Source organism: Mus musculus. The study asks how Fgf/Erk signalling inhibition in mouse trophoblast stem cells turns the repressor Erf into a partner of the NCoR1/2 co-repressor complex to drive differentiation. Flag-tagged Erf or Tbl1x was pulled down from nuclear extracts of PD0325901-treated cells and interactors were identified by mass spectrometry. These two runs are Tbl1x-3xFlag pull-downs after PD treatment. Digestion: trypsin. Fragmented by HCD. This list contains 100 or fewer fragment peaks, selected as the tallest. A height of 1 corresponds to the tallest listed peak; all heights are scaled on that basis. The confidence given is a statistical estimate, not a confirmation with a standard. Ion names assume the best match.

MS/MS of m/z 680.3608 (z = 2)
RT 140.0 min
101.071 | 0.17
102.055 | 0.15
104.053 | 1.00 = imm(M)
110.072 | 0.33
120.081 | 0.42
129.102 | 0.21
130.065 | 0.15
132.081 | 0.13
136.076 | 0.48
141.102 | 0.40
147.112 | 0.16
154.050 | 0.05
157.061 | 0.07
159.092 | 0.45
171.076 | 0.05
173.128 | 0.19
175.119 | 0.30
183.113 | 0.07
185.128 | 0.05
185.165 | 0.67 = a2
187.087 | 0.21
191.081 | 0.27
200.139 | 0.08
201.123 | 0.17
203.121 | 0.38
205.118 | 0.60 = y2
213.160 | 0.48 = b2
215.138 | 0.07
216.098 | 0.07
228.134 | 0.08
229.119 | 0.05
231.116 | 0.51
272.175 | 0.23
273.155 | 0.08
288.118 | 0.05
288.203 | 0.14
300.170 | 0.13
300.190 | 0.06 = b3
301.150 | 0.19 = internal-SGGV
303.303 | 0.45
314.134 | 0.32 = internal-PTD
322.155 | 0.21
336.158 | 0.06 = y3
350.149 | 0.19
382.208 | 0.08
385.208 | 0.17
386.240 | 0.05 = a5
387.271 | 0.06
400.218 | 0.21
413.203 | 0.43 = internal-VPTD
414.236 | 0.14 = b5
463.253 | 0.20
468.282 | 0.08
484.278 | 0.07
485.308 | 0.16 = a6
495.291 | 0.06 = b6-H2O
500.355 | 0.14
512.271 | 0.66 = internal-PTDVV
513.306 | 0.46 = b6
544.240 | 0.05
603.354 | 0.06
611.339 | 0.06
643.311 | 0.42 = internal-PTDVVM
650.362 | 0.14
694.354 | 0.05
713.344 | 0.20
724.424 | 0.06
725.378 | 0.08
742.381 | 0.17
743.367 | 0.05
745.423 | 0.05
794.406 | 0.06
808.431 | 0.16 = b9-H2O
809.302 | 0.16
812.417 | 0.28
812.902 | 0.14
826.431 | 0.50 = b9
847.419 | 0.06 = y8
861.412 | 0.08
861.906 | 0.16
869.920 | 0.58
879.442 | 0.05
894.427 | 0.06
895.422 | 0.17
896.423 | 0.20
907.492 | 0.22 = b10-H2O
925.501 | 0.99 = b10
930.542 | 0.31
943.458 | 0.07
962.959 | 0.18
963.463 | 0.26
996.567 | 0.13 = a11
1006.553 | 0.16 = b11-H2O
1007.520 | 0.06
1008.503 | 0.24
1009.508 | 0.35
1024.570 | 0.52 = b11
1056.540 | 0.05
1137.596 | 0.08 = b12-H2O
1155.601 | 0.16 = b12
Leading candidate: VLSGGVPTDVVMVS
Match probability: 99%
Modified residues: none | Formula: C59H102N14O20S | Calculated monoisotopic mass: 1358.7116 Da | Bonds covered: 8 of 13 | Protein match: Probable helicase senataxin (Setx, A2AKX3) | Protein positions: 1429-1442 | Taxon: Mus musculus | Specificity: one end was not made by the enzyme